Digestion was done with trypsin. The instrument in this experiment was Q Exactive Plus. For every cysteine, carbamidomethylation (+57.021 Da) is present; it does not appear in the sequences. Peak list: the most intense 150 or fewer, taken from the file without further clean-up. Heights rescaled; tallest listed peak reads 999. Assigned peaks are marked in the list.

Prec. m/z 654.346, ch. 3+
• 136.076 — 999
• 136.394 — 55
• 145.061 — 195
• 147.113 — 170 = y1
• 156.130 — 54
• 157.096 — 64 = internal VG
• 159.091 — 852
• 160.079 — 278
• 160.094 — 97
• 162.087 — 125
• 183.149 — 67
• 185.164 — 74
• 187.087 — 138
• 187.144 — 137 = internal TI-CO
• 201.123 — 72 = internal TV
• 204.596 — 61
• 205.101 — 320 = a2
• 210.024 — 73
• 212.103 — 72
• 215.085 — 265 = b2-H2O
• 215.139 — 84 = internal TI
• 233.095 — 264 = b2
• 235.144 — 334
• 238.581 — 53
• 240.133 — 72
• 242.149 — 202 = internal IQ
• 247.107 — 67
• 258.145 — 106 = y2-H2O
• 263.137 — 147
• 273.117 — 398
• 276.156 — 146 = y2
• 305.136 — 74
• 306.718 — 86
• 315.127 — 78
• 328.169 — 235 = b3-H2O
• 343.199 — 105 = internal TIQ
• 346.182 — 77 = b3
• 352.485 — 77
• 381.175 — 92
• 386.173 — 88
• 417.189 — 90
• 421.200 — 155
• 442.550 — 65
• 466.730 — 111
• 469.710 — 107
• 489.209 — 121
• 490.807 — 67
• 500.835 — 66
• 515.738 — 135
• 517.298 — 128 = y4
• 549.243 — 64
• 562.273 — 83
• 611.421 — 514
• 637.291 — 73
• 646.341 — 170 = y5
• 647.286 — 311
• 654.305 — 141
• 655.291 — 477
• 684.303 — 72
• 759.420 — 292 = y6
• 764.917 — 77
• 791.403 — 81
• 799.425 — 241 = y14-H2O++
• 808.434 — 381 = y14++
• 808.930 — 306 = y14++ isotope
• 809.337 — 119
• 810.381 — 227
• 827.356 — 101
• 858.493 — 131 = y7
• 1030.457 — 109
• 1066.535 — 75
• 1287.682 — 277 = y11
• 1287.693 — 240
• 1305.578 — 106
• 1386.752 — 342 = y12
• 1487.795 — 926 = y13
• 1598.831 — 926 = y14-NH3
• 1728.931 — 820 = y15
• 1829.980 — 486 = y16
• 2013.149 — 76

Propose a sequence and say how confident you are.
* MTIQTVGDEKVLEQIEK (firm)